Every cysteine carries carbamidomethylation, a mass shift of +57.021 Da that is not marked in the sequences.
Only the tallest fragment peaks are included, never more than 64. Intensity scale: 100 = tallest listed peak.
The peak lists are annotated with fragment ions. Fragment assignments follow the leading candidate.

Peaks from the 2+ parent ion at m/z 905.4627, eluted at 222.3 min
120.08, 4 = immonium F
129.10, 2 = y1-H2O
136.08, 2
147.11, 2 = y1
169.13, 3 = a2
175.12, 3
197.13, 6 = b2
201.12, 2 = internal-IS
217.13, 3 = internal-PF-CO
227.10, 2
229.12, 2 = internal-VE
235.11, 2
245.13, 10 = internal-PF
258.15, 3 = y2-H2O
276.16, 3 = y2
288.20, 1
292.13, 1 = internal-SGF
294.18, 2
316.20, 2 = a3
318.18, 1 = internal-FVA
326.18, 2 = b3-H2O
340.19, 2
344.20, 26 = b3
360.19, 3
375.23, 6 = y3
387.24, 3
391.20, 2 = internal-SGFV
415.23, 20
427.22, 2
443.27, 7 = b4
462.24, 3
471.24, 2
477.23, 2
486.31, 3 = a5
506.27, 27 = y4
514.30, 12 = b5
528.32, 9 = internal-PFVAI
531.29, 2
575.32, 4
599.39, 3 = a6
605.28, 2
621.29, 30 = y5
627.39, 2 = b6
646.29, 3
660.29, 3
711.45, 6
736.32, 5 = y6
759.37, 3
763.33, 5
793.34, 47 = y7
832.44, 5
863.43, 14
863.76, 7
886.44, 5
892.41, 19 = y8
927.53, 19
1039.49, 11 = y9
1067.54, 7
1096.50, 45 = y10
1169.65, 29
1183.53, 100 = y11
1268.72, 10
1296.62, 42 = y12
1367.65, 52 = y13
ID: VPFVAISGFVGDN(+0.98)MVEK
Est. probability: 0.99
Alternatives: nothing close
Modifications: deamidation on N13
Molecular formula: C83H128N18O25S
Precursor error: +5.0 ppm
Explained intensity: 74%
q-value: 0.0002
From protein: Elongation factor 1-alpha (BN1205_013060, A0A0F7US18)
Position in protein: 186-202
Measured neutral mass: 1808.911 Da
Residues the ladder does not order: V1-P2

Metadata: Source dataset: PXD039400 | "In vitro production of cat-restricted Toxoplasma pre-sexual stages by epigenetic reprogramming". Species in the dataset: Homo sapiens and Toxoplasma gondii RH. The sample: strain: RH AP2XII-1 mAID / AP2XI-2 mAID; material: infected human foreskin fibroblast cells; genotype: AP2XII-1 and AP2XI-2 conditional double knockdown (auxin-inducible degron); treatment: indole-3-acetic acid (AP2 depletion); time: 48 h; medium: DMEM with 10% fetal bovine serum. Cleavage enzyme: trypsin. MS instrument: Q Exactive HF.